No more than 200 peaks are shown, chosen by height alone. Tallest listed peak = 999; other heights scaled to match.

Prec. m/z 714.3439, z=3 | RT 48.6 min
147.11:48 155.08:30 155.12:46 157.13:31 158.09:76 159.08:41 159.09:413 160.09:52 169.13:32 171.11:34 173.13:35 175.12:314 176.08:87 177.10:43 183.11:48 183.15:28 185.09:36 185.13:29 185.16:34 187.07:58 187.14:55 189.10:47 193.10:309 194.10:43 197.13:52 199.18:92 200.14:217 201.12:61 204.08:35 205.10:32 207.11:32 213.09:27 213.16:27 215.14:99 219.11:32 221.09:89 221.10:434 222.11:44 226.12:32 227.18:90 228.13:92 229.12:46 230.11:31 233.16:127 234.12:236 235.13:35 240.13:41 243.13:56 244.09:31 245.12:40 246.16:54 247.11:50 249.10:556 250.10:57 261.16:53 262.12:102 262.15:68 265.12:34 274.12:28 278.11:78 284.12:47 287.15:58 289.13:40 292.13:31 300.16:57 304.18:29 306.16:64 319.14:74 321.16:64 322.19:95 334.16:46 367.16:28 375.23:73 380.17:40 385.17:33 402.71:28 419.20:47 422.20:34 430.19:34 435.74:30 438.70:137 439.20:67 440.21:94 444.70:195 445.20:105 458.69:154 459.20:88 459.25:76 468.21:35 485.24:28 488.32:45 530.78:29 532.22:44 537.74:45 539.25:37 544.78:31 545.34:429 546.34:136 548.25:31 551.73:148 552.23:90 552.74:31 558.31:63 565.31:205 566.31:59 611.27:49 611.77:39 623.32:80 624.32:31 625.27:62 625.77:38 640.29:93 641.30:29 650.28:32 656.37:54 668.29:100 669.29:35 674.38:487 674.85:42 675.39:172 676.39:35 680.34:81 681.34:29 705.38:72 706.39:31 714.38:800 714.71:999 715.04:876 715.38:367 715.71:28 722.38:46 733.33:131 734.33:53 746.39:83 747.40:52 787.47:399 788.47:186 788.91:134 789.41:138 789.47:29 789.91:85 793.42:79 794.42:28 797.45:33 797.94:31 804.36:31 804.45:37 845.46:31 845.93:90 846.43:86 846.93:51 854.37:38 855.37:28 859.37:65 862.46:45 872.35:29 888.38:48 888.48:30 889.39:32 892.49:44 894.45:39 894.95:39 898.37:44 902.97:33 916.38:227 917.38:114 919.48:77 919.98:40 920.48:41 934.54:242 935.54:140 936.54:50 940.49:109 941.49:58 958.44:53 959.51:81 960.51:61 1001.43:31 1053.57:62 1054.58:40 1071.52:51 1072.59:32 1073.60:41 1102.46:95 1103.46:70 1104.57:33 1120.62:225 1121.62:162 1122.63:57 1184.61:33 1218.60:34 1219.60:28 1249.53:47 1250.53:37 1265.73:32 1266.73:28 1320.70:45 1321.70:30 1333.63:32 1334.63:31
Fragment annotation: [(175.12, "y1 +R"), (322.19, "y2 +F"), (459.25, "y3 +H"), (558.31, "y4 +V"), (705.38, "y5 +F"), (804.45, "y6 +V"), (919.48, "y7 +D"), (1104.57, "y10 +GGA"), (1218.60, "y11 +N"), (1333.63, "y12 +D"), (262.12, "b2 +[Carbamidomethyl]-GF"), (319.14, "b3 +G"), (680.34, "b6 +FIT"), (158.09, "y1-NH3"), (304.18, "y2-H2O"), (234.12, "a2"), (235.13, "a2 M+1"), (681.34, "b6 M+1"), (706.39, "y5 M+1"), (920.48, "y7 M+1"), (1219.60, "y11 M+1"), (1334.63, "y12 M+1")]
Peptide call: [Carbamidomethyl]-GFGFITQDNGGADVFVHFR
Certainty: weak, 40%
Other candidates: something unlisted, weak, 60%

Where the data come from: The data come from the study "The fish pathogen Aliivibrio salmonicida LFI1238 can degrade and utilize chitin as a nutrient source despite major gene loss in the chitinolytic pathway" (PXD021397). Sample organism: Aliivibrio salmonicida LFI1238. Conditions of this sample: strain: LFI1238; medium: minimal medium with 1% beta-chitin as sole carbon source; time: mid-exponential phase. The peptides come from proteins digested with trypsin. Instrument and fragmentation method: Q Exactive, HCD.